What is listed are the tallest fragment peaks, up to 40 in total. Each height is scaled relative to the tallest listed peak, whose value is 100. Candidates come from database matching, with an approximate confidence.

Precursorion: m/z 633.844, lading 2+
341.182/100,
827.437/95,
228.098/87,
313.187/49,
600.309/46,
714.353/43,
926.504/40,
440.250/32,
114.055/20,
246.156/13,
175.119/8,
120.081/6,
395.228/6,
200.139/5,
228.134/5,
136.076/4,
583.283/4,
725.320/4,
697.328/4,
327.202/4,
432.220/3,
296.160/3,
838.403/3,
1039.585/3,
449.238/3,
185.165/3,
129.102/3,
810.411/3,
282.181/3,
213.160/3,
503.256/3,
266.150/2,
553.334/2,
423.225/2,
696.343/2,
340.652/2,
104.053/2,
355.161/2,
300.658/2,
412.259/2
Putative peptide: [+42.0106]-ANLVLNPAGEAR
Certainty: firm, 99%
Modified residues: acetylation on the N-terminus
Matched intensity: 93%
Bonds covered: 10 of 11
Precursor neutral mass: 1265.673 Da
Order taken from the database: G9-E10
Peak identities:
341.182/100 [b3],
827.437/95 [y8],
228.098/87 [b2],
313.187/49 [a3],
600.309/46 [y6],
714.353/43 [y7],
926.504/40 [y9],
440.250/32 [b4],
114.055/20 [b1],
246.156/13 [y2],
175.119/8 [y1],
120.081/6 [unknown],
395.228/6 [unknown],
200.139/5 [int. NL-CO],
228.134/5 [int. NL],
136.076/4 [unknown],
583.283/4 [y6-NH3],
725.320/4 [unknown],
697.328/4 [y7-NH3],
327.202/4 [int. NLV],
432.220/3 [y4],
296.160/3 [unknown],
838.403/3 [unknown],
1039.585/3 [y10],
449.238/3 [unknown],
185.165/3 [int. LV-CO],
129.102/3 [unknown],
810.411/3 [y8-NH3],
282.181/3 [unknown],
213.160/3 [int. LV],
503.256/3 [y5],
266.150/2 [unknown],
553.334/2 [b5],
423.225/2 [b4-NH3],
696.343/2 [y7-H2O],
340.652/2 [unknown],
104.053/2 [unknown],
355.161/2 [int. PAGE],
300.658/2 [y6^2+],
412.259/2 [unknown]

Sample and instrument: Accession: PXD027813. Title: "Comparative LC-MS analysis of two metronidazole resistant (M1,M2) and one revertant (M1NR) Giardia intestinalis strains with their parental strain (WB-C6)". organism=Giardia lamblia ATCC 50803. Proteomic comparison of two UV-mutagenesis-derived, in vitro selected metronidazole-resistant Giardia intestinalis lines (M1, M2) and a spontaneous sensitive revertant (M1NR) with their parental line WB-C6, to find changes underlying metronidazole resistance. Four replicates per line were grown without metronidazole; M1 was also grown with 20 µM metronidazole. Recorded for this sample: material: trophozoite cells; medium: TYI-S-33; strain: WB-C6; genotype: parental, metronidazole sensitive. Proteolysis: trypsin. MS/MS on Q Exactive Plus, fragmentation by HCD.